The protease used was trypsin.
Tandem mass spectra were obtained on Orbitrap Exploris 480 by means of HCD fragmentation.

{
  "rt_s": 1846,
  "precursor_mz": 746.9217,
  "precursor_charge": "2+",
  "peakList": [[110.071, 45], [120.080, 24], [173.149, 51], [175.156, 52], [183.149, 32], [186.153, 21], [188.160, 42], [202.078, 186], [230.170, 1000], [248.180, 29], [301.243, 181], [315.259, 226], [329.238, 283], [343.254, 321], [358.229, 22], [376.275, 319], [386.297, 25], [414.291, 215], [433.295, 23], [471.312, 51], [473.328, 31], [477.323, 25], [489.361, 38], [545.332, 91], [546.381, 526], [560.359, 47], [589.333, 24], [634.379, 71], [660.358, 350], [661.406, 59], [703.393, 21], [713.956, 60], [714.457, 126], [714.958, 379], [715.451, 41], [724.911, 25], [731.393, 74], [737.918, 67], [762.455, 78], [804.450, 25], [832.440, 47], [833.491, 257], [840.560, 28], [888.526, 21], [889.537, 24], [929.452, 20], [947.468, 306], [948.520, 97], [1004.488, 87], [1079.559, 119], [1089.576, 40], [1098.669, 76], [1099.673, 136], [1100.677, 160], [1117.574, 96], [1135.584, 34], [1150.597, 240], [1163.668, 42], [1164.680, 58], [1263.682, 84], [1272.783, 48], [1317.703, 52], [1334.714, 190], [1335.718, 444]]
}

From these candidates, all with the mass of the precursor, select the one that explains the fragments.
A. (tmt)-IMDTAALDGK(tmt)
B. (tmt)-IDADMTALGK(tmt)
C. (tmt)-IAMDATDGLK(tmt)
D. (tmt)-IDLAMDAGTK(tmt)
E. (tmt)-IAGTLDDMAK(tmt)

C = (tmt)-IAMDATDGLK(tmt).

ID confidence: 0.90
Identified fragments:
230.170	intact tag
315.259	a1
343.254	b1
376.275	y1
386.297	a2
414.291	b2
489.361	y2
545.332	b3
546.381	y3
660.358	b4
661.406	y4
731.393	b5
737.918	precursor-H2O²⁺
762.455	y5
804.450	a6
832.440	b6
833.491	y6
929.452	b7-H2O
947.468	b7
948.520	y7
1004.488	b8
1079.559	y8
1089.576	a9
1117.574	b9
1150.597	y9